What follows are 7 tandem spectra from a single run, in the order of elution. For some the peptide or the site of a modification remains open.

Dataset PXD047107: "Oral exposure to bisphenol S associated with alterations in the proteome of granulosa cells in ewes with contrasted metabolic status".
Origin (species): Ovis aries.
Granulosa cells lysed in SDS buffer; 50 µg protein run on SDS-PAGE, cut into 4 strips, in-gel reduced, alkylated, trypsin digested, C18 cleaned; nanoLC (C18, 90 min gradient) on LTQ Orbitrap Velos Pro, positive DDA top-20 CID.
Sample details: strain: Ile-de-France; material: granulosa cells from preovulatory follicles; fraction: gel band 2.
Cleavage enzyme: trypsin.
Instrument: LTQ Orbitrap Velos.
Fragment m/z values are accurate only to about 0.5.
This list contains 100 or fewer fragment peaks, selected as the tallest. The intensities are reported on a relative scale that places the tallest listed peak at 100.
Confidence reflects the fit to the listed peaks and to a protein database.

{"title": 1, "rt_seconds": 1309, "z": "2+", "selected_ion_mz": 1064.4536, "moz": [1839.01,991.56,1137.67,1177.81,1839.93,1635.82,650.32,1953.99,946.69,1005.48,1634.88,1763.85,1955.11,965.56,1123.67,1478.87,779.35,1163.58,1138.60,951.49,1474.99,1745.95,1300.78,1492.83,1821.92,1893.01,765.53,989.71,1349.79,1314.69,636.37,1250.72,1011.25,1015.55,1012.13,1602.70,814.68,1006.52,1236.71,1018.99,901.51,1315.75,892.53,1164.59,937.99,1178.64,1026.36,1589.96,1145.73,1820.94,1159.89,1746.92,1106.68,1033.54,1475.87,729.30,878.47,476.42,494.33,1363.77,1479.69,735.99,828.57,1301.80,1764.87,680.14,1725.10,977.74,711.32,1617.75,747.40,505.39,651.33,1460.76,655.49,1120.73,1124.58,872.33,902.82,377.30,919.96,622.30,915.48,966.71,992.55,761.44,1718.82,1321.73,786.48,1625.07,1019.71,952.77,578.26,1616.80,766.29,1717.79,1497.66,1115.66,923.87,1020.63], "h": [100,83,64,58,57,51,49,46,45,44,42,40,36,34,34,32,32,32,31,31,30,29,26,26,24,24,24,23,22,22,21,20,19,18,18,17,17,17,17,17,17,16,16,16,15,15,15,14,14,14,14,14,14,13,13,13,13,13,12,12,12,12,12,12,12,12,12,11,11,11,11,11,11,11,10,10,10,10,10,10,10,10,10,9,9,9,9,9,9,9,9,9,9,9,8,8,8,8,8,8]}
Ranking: {"VHKEC[Carbamidomethyl]C[Propionamide]HGDLLEC[Carbamidomethyl]ADDR": "90%"}
Molecular formula: C84H134N28O31S3
Explained peaks:
| m/z | ion |
|---|---|
| 636.37 | y5 |
| 765.53 | y6 +E |
| 878.47 | y7 +L |
| 991.56 | y8 +L |
| 1106.68 | y9 +D |
| 1163.58 | y10 +G |
| 1300.78 | y11 +H |
| 1634.88 | y13 +C[Carbamidomethyl]C[Propionamide] |
| 1763.85 | y14 +E |
| 946.69 | y15++ +K |
| 494.33 | b4 |
| 828.57 | b6 +C[Carbamidomethyl]C[Propionamide] |
| 965.56 | b7 +H |
| 1137.67 | b9 +GD |
| 1250.72 | b10 +L |
| 1363.77 | b11 +L |
| 1492.83 | b12 +E |
| 1839.01 | b15 +C[Carbamidomethyl]AD |
| 1953.99 | b16 +D |
| 977.74 | b16++ |
| 1616.80 | y13-H2O |
| 1617.75 | y13-NH3 |
| 1635.82 | b13-NH3 |
| 1820.94 | b15-H2O |
| 1821.92 | b15-NH3 |
| 476.42 | y4 or b4-H2O |
| 966.71 | b7 M+1 |
| 992.55 | y8 M+1 |
| 1138.60 | b9 M+1 |
| 1164.59 | y10 M+1 |
| 1301.80 | y11 M+1 |
| 1764.87 | y14 M+1 |
| 1839.93 | b15 M+1 |
| 1955.11 | b16 M+1 |

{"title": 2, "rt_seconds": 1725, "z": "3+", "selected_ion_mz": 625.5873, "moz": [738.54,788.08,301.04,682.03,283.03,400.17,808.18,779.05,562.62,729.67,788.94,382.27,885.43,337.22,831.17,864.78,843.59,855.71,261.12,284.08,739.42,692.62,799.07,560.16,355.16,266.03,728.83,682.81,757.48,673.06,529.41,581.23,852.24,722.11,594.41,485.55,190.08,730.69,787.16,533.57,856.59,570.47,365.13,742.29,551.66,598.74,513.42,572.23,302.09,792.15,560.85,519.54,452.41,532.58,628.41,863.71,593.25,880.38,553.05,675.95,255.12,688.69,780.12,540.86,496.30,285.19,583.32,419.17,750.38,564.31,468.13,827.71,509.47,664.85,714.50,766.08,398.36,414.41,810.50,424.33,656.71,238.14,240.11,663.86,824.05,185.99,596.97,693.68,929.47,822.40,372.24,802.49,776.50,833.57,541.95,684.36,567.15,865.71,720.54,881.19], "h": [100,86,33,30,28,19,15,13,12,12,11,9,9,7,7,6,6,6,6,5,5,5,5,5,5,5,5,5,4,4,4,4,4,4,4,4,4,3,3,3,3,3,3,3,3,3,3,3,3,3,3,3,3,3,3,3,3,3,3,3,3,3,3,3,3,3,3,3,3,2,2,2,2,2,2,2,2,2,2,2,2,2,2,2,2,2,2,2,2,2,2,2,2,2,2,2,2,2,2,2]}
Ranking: {"DGQVINETSQHHDDLE and a calcium ion in place of two protons (+37.947 Da), position not fixed by the fragments": "90%"}
Explained peaks:
| m/z | ion |
|---|---|
| 261.12 | y2 +LE |
| 682.03 | y11++ |
| 738.54 | y12++ +I |
| 788.08 | y13++ +V |
| 301.04 | b3 +DGQ |
| 400.17 | b4 +V |
| 808.18 | b14++ |
| 779.05 | y13-H2O++ |
| 283.03 | b3-H2O |
| 382.27 | b4-H2O |
| 562.62 | y14-H2O+++ or y14-NH3+++ |
| 729.67 | y12-H2O++ or y12-NH3++ |

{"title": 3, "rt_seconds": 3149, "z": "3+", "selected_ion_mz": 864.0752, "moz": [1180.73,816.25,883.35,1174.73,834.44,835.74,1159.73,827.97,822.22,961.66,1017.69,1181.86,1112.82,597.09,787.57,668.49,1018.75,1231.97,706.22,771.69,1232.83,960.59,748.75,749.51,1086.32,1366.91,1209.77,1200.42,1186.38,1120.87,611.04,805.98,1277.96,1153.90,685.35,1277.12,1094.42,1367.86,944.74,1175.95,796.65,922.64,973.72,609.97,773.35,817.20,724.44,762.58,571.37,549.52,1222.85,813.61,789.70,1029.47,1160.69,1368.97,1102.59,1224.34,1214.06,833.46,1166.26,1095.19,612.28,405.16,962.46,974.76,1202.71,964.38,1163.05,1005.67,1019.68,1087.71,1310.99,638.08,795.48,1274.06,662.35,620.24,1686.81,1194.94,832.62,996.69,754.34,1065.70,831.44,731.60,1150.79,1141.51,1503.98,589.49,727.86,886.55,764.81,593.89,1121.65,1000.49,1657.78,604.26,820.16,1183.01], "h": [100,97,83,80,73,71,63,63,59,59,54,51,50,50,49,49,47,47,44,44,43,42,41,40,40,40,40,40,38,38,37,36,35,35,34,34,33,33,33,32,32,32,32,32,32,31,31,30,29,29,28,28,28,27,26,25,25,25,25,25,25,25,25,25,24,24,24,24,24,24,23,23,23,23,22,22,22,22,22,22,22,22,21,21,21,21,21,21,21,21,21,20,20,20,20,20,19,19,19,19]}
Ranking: unidentified

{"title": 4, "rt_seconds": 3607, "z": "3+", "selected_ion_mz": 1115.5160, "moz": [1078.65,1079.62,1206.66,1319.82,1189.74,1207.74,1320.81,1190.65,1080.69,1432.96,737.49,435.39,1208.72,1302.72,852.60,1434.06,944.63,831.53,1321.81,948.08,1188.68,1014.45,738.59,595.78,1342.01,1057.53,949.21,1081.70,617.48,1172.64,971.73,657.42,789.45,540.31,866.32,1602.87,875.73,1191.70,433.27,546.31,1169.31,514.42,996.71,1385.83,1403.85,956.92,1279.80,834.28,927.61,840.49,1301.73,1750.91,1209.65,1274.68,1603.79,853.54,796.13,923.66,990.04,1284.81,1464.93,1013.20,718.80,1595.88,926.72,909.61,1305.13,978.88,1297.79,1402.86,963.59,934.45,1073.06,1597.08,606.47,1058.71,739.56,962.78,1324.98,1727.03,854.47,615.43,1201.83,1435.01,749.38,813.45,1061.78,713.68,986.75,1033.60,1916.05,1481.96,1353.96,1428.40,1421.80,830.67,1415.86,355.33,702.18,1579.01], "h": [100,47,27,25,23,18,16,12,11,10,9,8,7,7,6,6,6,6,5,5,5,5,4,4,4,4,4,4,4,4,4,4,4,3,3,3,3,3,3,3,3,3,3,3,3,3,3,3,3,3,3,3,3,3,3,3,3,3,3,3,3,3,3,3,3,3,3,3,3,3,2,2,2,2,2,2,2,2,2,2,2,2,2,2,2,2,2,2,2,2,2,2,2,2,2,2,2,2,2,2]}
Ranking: {"E[Methyl]C[Carbamidomethyl]EEIIRNGGETSEMYLIQPEDSSKPYR": "35%", "EC[Carbamidomethyl]E[Methyl]EIIRNGGETSEMYLIQPEDSSKPYR": "35%", "EC[Carbamidomethyl]EE[Methyl]IIRNGGETSEMYLIQPEDSSKPYR": "10%", "EC[Carbamidomethyl]EEIIR[Methyl]NGGETSEMYLIQPEDSSKPYR": "5%"}
The doubt is over which residue is modified.
Explained peaks for the first candidate:
| m/z | ion |
|---|---|
| 435.39 | y3 +PYR |
| 737.49 | y6 +SSK |
| 852.60 | y7 +D |
| 1078.65 | y9 +PE |
| 1206.66 | y10 +Q |
| 1319.82 | y11 +I |
| 1432.96 | y12 +L |
| 1595.88 | y13 +Y |
| 1727.03 | y14 +M |
| 433.27 | b3 +E[Methyl]C[Carbamidomethyl]E |
| 944.63 | b7 |
| 1172.64 | b10 +NGG |
| 1301.73 | b11 +E |
| 1402.86 | b12 +T |
| 1188.68 | y10-H2O |
| 1189.74 | y10-NH3 |
| 657.42 | b5-H2O |
| 927.61 | b7-NH3 |
| 738.59 | y6 M+1 |
| 853.54 | y7 M+1 |
| 1079.62 | y9 M+1 |
| 1190.65 | y10-NH3 M+1 |
| 1207.74 | y10 M+1 |
| 1320.81 | y11 M+1 |
| 1434.06 | y12 M+1 |
| 1597.08 | y13 M+1 |

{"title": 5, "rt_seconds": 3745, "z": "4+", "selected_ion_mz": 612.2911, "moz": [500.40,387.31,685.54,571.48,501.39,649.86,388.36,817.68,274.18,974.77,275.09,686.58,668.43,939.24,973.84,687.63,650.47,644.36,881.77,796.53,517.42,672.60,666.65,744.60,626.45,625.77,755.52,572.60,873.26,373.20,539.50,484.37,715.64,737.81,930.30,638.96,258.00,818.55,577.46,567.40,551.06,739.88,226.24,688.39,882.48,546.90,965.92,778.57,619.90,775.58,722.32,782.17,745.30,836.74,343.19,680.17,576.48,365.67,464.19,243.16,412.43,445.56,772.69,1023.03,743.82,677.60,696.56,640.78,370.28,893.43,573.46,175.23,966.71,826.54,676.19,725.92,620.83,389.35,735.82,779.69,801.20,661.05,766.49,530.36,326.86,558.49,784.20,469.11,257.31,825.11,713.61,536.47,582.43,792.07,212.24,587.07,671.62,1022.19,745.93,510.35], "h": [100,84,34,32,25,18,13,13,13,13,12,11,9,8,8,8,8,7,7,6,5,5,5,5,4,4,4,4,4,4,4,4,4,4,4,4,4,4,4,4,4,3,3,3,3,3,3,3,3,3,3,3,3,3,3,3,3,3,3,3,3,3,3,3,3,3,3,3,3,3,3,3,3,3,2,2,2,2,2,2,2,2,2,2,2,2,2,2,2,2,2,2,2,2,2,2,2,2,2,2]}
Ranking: {"NC[Carbamidomethyl]ELFEKHGEYGFQNALIVR with a sodium ion in place of a proton (+21.982 Da) (unlocalised)": "90%"}
Explained peaks:
| m/z | ion |
|---|---|
| 175.23 | y1 +R |
| 274.18 | y2 +V |
| 387.31 | y3 +I |
| 500.40 | y4 +L |
| 571.48 | y5 +A |
| 685.54 | y6 +N |
| 817.68 | b13++ |
| 649.86 | b16+++ +QNA |
| 668.43 | y6-NH3 |
| 388.36 | y3 M+1 |
| 501.39 | y4 M+1 |
| 572.60 | y5 M+1 |
| 686.58 | y6 M+1 |

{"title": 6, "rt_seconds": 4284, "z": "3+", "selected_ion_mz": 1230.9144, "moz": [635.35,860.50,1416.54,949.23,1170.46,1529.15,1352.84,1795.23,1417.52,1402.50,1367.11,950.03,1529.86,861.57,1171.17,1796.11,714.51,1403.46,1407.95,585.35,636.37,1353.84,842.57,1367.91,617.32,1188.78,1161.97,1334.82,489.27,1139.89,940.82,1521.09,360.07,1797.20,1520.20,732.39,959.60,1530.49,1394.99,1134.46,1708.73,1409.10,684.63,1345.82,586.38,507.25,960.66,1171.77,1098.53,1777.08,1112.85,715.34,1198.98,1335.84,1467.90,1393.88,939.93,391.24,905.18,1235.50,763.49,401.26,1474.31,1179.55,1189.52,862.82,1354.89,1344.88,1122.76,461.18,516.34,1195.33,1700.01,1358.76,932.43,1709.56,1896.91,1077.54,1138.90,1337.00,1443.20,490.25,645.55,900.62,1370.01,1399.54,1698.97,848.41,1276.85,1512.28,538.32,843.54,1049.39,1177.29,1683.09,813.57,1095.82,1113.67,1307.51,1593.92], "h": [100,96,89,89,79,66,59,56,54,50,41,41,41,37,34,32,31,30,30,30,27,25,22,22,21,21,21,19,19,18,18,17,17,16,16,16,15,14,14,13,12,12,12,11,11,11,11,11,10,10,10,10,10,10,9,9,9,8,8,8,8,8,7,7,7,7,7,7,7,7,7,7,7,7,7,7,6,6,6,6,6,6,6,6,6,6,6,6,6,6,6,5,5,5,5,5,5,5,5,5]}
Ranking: {"C[Propionamide]C[Carbamidomethyl]TESLVNRRPC[Carbamidomethyl]FSDLTLDETYVPKPFDEK": "35%"}
Explained peaks:
| m/z | ion |
|---|---|
| 391.24 | y3 +DEK |
| 538.32 | y4 +F |
| 635.35 | y5 +P |
| 763.49 | y6 +K |
| 860.50 | y7 +P |
| 959.60 | y8 +V |
| 1122.76 | y9 +Y |
| 1352.84 | y11 +ET |
| 1467.90 | y12 +D |
| 1795.23 | y15 +LTL |
| 1134.46 | b9 |
| 1896.91 | b15 |
| 949.23 | b15++ |
| 1112.85 | b18++ +LTL |
| 1170.46 | b19++ +D |
| 1416.54 | b23++ |
| 1529.15 | b25++ +PK |
| 1708.73 | b28++ +PFD |
| 617.32 | y5-H2O |
| 842.57 | y7-H2O |
| 1334.82 | y11-H2O |
| 1529.86 | b12-H2O |
| 939.93 | b15-H2O++ |
| 636.37 | y5 M+1 |
| 861.57 | y7 M+1 |
| 960.66 | y8 M+1 |
| 1335.84 | y11-H2O M+1 |
| 1353.84 | y11 M+1 |
| 1796.11 | y15 M+1 |

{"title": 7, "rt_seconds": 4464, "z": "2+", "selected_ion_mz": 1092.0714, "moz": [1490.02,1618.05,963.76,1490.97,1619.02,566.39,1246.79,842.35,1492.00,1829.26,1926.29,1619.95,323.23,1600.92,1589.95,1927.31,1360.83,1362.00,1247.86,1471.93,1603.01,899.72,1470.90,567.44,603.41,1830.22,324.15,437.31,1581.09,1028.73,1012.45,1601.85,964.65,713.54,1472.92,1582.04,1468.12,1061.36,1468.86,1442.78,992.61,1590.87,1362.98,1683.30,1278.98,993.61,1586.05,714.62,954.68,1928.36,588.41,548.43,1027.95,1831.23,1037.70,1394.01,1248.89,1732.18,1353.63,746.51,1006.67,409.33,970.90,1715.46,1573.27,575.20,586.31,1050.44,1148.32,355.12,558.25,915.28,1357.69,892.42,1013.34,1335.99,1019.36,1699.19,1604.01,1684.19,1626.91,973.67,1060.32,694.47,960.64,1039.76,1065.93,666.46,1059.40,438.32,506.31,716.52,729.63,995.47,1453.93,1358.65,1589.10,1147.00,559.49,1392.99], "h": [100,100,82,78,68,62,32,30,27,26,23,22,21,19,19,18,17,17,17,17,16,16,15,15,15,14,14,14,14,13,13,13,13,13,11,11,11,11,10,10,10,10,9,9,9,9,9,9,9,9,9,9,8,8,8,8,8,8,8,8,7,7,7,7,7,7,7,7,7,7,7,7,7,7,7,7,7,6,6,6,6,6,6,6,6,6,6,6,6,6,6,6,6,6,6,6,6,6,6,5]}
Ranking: unassigned